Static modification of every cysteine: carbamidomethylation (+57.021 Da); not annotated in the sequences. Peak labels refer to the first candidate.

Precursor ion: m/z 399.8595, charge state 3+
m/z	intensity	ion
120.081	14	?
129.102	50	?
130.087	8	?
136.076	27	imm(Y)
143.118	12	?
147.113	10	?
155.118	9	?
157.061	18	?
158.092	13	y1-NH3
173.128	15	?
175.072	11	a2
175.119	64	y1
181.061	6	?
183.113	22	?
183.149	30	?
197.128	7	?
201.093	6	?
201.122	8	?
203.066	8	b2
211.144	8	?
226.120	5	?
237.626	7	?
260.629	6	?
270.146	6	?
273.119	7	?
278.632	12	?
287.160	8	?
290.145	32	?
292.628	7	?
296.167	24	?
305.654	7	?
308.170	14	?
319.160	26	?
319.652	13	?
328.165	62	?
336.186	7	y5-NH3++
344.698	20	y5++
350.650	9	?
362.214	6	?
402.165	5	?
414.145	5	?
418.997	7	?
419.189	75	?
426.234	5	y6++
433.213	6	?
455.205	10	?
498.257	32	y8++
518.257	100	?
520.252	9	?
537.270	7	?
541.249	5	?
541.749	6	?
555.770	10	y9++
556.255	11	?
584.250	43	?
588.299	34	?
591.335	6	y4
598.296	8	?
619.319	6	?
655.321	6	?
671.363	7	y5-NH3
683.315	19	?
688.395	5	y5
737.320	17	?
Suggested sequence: SDGSYPPYRR
Probability: 99%
Modifications: none; Chemical formula: C52H76N16O17; Monoisotopic mass: 1196.5574 Da; Precursor error: -0.6 ppm; Intensity explained: 20%; Cleavages seen: 6 of 9; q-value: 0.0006; Protein's organism: Dicentrarchus labrax

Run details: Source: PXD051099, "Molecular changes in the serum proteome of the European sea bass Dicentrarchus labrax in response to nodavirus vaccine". The sample was obtained from Dicentrarchus labrax. Sample conditions: material: blood serum. The sample was digested using trypsin. The measurements were made on Orbitrap Exploris 480.